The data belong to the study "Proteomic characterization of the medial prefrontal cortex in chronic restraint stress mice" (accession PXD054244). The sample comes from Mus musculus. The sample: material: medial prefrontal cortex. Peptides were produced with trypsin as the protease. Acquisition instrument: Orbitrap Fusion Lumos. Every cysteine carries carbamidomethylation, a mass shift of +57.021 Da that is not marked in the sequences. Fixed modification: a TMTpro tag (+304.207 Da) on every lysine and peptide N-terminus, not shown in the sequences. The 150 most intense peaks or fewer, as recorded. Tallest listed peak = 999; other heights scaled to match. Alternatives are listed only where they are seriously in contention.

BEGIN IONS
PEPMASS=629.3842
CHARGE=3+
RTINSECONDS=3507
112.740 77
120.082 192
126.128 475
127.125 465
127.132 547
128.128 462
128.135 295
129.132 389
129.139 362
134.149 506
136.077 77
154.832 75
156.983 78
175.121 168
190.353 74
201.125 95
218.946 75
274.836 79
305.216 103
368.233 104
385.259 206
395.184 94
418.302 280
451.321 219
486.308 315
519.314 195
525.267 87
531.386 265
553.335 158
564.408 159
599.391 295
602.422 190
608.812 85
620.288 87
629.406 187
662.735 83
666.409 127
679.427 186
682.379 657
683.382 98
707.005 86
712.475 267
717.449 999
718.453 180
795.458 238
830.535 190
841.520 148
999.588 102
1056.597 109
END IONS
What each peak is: 717.449 [b4] | 127.132 [reporter] | 134.149 [reporter] | 126.128 [reporter] | 127.125 [reporter] | 128.128 [reporter] | 129.132 [reporter] | 129.139 [reporter] | 486.308 [y4] | 128.135 [reporter] | 599.391 [y5] | 418.302 [b1] | 712.475 [y6] | 531.386 [b2] | 385.259 [y3] | 602.422 [b3] | 830.535 [b5] | 718.453 [b4 M+1] | 175.121 [y1] | 841.520 [y7] | 368.233 [y3-NH3] | 305.216 [whole tag] | 999.588 [y9]
Peptide call: LLADLGGTELLTPLR, confident, 99%
Modifications: only the fixed ones
Molecular formula: C79[13C]7H149N19[15N]2O25
Monoisotopic mass: 1885.1209 Da
Matched intensity: 67%
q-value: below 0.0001
Order not shown by the fragments: G7-T8, P13-L14